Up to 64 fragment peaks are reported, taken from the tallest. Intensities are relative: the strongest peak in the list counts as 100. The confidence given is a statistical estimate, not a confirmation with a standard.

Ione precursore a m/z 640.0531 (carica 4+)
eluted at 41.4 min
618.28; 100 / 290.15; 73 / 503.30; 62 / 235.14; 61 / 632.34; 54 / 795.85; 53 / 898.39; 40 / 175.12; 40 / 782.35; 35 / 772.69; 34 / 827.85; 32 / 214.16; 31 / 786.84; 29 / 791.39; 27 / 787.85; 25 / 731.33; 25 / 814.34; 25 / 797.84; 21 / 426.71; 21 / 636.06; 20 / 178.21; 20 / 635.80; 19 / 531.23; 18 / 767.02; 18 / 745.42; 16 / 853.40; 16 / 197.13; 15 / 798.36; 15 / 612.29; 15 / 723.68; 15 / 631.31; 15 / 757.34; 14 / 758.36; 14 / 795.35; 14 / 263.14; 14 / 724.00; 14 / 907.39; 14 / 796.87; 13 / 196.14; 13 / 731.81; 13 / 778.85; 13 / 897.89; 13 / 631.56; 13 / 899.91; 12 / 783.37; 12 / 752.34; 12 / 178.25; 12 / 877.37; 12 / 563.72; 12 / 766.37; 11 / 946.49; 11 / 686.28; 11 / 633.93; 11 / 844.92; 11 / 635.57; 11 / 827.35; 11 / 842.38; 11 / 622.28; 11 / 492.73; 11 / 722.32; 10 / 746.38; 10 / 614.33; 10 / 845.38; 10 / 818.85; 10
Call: QIFSEHQILSSTSDSNLESQLR + a calcium ion in place of two protons (+37.947 Da) (site open)
Confidence in the match: 0.40
Observed mass: 2556.183 Da
Assigned peaks: 175.12 -> y1+; 214.16 -> a2+; 426.71 -> b7-H2O++; 503.30 -> y4+; 614.33 -> y5-H2O+; 632.34 -> y5+; 635.80 -> precursor-NH3++++; 636.06 -> precursor-NH3++++ iso1; 723.68 -> y19+++; 745.42 -> y6+; 772.69 -> y20+++; 778.85 -> y14-H2O++; 787.85 -> y14++; 797.84 -> b14-NH3++; 853.40 -> b7-NH3+; 897.89 -> b16-H2O++; 898.39 -> b16-NH3++; 899.91 -> y16-NH3++; 946.49 -> y8+

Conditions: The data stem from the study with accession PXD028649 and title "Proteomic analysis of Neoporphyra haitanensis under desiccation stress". Sample organism: Pyropia haitanensis. Recorded for this sample: material: thalli; treatment: hydrated (control). Proteolysis: trypsin. Spectra from Orbitrap Fusion Lumos, fragmentation method HCD.